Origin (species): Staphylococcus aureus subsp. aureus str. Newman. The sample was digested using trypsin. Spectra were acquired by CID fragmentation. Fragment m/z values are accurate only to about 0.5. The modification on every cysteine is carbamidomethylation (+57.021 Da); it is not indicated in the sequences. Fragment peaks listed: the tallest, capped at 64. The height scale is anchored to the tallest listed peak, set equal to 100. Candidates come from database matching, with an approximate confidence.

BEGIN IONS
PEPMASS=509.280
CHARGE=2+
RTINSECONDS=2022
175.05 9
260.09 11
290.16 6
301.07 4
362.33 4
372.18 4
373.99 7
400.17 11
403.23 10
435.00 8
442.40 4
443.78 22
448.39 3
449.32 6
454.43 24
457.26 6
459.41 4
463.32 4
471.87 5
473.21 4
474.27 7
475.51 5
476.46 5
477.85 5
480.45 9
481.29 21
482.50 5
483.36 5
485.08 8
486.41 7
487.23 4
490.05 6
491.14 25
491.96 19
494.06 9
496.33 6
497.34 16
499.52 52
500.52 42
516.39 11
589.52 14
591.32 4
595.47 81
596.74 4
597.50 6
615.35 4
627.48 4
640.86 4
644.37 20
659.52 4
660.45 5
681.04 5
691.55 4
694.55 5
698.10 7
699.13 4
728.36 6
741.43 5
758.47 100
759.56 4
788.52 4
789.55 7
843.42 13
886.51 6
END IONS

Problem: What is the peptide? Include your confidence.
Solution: MKNQLIDR
Estimated confidence: 0.99

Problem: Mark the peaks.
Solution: y(1) (175.05), y(2) (290.16), y(3) (403.23), y(4) (516.39), y(5) (644.37), y(6) (758.47), y(7) (886.51), y(7)^2+ (443.78), b(2) (260.09), b(5) (615.35), b(6) (728.36), b(7) (843.42), y(6)-NH3 (741.43), a(4) (474.27), y(6) iso1 (759.56)

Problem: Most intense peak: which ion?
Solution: The identity of the m/z 758.47 peak is y(6): the last 6 residues (NQLIDR), charge 1+.

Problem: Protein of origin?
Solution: Peptidase T (pepT, A6QF52), residues 1 to 8.

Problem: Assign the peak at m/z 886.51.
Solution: The peak at m/z 886.51 is the ion y(7), which here means the last 7 residues (KNQLIDR), charge 1+.